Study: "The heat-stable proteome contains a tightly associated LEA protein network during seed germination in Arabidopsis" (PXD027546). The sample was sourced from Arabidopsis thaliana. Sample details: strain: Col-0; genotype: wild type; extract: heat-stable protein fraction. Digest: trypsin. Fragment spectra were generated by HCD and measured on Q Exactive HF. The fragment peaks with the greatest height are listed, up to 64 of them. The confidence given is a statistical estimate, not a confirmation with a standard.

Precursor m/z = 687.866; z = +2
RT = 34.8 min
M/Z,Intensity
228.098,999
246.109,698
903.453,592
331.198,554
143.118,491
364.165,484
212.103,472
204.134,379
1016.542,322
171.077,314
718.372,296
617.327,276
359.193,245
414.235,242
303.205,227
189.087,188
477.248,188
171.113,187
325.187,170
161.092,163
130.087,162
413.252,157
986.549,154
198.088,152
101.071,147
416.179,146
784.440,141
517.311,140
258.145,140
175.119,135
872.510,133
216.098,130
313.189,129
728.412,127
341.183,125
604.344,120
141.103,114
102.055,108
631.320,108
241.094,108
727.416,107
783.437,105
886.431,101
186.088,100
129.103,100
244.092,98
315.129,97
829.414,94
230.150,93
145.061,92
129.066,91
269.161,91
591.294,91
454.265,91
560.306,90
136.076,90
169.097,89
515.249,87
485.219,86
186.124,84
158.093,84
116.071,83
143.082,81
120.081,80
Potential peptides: none found